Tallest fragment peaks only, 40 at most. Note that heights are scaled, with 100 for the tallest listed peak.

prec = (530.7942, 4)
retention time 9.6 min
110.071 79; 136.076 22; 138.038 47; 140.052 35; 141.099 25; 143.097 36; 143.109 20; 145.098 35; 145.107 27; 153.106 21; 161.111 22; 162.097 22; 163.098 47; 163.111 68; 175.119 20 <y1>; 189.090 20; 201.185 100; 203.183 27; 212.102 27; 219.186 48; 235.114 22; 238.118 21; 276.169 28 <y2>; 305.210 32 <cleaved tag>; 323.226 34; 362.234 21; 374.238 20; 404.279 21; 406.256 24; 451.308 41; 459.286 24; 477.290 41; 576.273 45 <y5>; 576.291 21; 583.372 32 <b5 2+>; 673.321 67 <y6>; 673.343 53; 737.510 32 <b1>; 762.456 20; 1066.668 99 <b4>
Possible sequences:
  (+304.21)-K(+304.21)LTDVPNAPGNETR (99%)
Mods: an iTRAQ 8-plex tag on the N-terminus and an iTRAQ 8-plex tag on K1
Monoisotopic mass: 2119.1847 Da
Error: -17.4 ppm
Cleavages seen: 7 of 13
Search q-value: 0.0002
Protein: SUMO-activating enzyme subunit (Ahy_A08g040624, A0A445BZU6)
Taxon: Arachis hypogaea
Observed mass: 2119.148 Da
Residues the ladder does not order: L2-D4, P6-A8, G10-E12

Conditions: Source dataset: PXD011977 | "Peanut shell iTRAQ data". Derived from Arachis hypogaea. Recorded for this sample: run type: fraction series; material: shell; extract: high-pH reversed-phase peptide fraction; itraq channels: mixed treatment conditions. The protease here was trypsin. MS used: TripleTOF 5600.